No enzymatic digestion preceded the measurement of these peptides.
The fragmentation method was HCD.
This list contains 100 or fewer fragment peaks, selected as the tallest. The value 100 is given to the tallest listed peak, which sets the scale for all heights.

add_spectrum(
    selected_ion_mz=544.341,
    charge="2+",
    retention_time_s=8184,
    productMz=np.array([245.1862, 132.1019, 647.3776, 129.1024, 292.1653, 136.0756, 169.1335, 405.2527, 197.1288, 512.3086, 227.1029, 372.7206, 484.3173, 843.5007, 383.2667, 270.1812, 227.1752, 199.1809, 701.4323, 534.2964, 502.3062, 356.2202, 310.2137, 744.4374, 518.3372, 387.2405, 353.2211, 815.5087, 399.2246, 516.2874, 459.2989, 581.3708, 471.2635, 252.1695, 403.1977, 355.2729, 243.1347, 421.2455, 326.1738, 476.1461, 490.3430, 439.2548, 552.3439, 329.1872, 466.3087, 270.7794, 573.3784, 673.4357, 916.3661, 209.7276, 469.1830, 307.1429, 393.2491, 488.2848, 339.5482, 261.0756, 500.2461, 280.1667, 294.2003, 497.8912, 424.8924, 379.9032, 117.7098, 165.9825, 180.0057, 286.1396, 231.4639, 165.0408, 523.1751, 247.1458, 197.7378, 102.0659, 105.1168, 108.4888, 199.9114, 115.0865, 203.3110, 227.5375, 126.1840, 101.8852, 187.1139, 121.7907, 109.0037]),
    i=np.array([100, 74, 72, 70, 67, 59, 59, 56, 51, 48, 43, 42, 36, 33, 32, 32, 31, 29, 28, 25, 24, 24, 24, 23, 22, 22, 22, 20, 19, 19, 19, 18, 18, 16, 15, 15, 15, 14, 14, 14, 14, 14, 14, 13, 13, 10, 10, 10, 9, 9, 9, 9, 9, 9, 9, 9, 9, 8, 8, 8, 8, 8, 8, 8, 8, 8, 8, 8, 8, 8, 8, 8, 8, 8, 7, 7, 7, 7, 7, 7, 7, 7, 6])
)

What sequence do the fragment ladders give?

The precursor has m/z 544.341 and charge 2+, which gives a neutral mass of 1086.667 Da.

Take a proton (1.007) as the start and read the b series from the N-terminus:
b2 292.1653: +291.1580 = a gap that fits K + Y (order open)
b3 405.2527: +113.0874 = L/I
b4 518.3372: +113.0845 = L/I
b5 647.3776: +129.0404 = E
b6 744.4374: +97.0598 = P
b7 843.5007: +99.0633 = V
The whole peptide (MH+ - H2O) lies 226.16 above the last b ion, matching a gap consistent with L/I + L/I

From these steps alone: [291.1580 Da]LLEPV[226.16 Da]. Leu and Ile weigh the same, so both are written L.

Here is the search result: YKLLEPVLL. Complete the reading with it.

YK weighs 291.158, for the gap of 291.1580.
LL weighs 226.168, for the gap of 226.16.
Whole peptide: calculated 1086.669 Da, measured 1086.667.

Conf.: secure
Ions assigned: 132.1019 = y1; 136.0756 = immonium Y; 227.1752 = y2-H2O; 245.1862 = y2; 292.1653 = b2; 310.2137 = internal PVL; 326.1738 = internal EPV; 355.2729 = internal KLL; 356.2202 = internal LLE; 372.7206 = b6^2+; 387.2405 = b3-H2O; 405.2527 = b3; 439.2548 = internal LEPV; 484.3173 = internal KLLE; 490.3430 = a4; 518.3372 = b4; 552.3439 = y5-H2O; 647.3776 = b5; 744.4374 = b6; 815.5087 = a7; 843.5007 = b7